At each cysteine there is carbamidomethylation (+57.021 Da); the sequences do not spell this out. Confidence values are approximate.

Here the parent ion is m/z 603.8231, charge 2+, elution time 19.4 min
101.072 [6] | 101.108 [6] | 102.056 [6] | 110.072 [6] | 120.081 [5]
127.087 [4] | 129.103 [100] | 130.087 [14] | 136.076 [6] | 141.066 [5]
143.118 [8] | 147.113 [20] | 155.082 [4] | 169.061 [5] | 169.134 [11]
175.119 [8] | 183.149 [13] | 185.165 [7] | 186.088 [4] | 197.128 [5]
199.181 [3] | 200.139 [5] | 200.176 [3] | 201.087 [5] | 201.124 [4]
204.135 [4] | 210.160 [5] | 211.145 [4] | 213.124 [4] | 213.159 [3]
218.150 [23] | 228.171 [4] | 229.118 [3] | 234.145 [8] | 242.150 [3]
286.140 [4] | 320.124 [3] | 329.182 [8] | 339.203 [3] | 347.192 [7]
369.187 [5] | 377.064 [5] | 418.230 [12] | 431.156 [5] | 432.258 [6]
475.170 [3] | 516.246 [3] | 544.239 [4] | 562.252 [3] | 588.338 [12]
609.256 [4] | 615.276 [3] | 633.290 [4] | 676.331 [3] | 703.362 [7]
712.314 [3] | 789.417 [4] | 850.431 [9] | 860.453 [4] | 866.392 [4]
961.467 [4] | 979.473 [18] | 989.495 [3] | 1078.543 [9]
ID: KVEFDGLAEAK - confident, 99%
Mods: none
Monoisotopic mass: 1205.6292 Da
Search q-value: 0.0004
Residues the ladder does not order: none
Matched peaks:
| m/z | ion |
|---|---|
| 129.10 | y1-H2O+ |
| 218.15 | y2+ |
| 147.11 | y1+ |
| 979.47 | y9+ |
| 130.09 | y1-NH3+ |
| 418.23 | y4+ |
| 588.34 | y6+ |
| 850.43 | y8+ |
| 1078.54 | y10+ |
| 329.18 | y3-H2O+ |
| 703.36 | y7+ |
| 347.19 | y3+ |
| 102.06 | imm. E |
| 101.11 | a1+ |
| 120.08 | imm. F |
| 200.14 | y2-H2O+ |
| 210.16 | b2-H2O+ |
| 228.17 | b2+ |
| 961.47 | y9-H2O+ |
| 201.12 | y2-NH3+ |
| 860.45 | b8+ |
| 211.15 | b2-NH3+ |
| 789.42 | b7+ |
| 286.14 | internal-DGL |
| 339.20 | b3-H2O+ |
| 989.50 | b9+ |
| 200.18 | a2+ |
| 242.15 | internal-GLA |
| 676.33 | b6+ |
| 320.12 | internal-FDG |

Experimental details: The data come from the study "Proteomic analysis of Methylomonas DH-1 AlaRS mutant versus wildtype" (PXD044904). Source species: Methylomonas sp. Experimental condition: strain: DH-1; material: cells; medium: nitrate mineral salts medium with 20% methane. The digestion used trypsin. Spectra from Q Exactive Plus, fragmentation method HCD.